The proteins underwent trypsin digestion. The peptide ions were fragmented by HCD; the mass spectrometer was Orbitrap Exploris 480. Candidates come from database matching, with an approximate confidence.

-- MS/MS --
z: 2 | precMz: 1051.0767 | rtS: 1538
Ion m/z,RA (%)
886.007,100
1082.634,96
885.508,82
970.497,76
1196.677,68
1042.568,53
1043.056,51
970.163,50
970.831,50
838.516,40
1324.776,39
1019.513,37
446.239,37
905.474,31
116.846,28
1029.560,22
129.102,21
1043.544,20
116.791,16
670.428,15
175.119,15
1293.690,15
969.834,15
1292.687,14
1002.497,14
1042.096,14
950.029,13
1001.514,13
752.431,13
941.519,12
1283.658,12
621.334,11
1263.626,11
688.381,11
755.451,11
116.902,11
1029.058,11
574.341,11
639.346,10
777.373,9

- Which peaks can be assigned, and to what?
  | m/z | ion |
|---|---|
| 886.007 | y16^2+ M+1 |
| 1082.634 | y10 |
| 885.508 | y16^2+ |
| 1196.677 | y11 |
| 1042.568 | p-NH3^2+ |
| 838.516 | y8 |
| 1324.776 | y12 |
| 1019.513 | b9 |
| 446.239 | internal PYGK |
| 905.474 | b8 |
| 670.428 | y6 |
| 175.119 | y1 |
| 1002.497 | b9-NH3 |
| 950.029 | y17^2+ |
| 1001.514 | b9-H2O |
| 941.519 | y17-NH3^2+ |
| 1263.626 | b11 |
| 688.381 | internal PYGKKN |
| 755.451 | y14^2+ |
| 777.373 | b7 |

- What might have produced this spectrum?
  {"TTEPYGKKNPFPAPVLSVR": 0.99}